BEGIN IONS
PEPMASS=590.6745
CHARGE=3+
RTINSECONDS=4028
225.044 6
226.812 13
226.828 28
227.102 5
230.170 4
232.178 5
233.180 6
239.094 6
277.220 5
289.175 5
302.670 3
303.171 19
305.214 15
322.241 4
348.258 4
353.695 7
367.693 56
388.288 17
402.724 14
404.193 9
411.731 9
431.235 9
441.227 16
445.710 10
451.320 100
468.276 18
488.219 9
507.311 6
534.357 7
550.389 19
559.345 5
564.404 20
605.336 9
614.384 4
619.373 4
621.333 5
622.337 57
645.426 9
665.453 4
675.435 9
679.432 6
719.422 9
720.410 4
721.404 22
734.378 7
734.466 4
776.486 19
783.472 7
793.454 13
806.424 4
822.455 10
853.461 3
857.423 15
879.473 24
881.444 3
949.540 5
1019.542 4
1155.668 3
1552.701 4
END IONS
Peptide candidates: {"[TMTpro]-YHEFLPEVK[TMTpro]": "high"}
PTMs: a TMTpro tag on the N-terminus and a TMTpro tag on K9
Elemental formula: C72[13C]14H130N14[15N]4O21
Calculated monoisotopic mass: 1769.0009 Da
Intensity explained: 39%
Backbone bonds with an ion: 8 of 8
Order taken from the database: none
What each peak is: y1 = 451.320 | b3(2+) = 367.693 | y4 = 776.486 | b2(2+) = 303.171 | y2 = 550.389 | b1 = 468.276 | b4(2+) = 441.227 | whole tag = 305.214 | b2 = 605.336 | b3 = 734.378 | y3 = 679.432 | b4 = 881.444

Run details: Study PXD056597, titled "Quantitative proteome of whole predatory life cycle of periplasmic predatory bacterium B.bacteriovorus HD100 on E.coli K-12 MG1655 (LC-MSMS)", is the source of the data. The biological material was derived from Bdellovibrio bacteriovorus HD100. Recorded for this sample: strain: HD100 and K-12 MG1655; material: cell pellet; genotype: wild type; medium: Ca/HEPES buffer. The digest was prepared with trypsin. Acquisition was done on Orbitrap Fusion Lumos.